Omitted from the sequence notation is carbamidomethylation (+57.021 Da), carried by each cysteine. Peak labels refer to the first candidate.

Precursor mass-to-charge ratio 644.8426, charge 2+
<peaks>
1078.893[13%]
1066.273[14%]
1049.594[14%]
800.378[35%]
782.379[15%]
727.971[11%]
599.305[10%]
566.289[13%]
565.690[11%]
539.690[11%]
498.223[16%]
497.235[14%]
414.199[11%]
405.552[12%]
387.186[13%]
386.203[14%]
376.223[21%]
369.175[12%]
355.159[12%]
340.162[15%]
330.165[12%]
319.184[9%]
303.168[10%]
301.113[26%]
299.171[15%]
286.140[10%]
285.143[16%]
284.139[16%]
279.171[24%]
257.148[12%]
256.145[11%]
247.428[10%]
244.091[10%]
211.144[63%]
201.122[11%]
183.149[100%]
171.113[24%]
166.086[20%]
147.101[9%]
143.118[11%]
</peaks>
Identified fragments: [(166.086, "y1"), (279.171, "y2"), (376.223, "y3"), (171.113, "b2"), (286.140, "b3"), (414.199, "b4"), (800.378, "b8"), (566.289, "b6-H2O"), (143.118, "a2"), (386.203, "a4"), (299.171, "int QGL"), (301.113, "int DQG"), (330.165, "int LTD"), (387.186, "int GLTD")]
Best match: VADQGLTDIPLF - 0.99
Calculated mass: 1287.6711 Da; Error: -0.3 ppm; Share of listed intensity explained: 35%; Cleavages seen: 7 of 11; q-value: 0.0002; Source protein: Probable alpha/beta-glucosidase agdC (MMYC01_206961, A0A175VXC6); Protein positions: 786-797; Species: Madurella mycetomatis; Precursor neutral mass: 1287.671 Da; Specificity: one end was not made by the enzyme; Residues the ladder does not order: V1-A2, G5-D8

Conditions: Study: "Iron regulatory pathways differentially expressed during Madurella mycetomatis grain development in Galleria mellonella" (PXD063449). The material is from Madurella mycetomatis. Recorded for this sample: strain: MM55; material: mycelia; treatment: iron limitation; time: 7 days; medium: iron-deplete yeast nitrogen base with glucose and glutamine, pH 6.5; extract: SDS lysate, FASP tryptic digest. Digestion of the proteins employed trypsin. MS/MS on Q Exactive, fragmentation by HCD.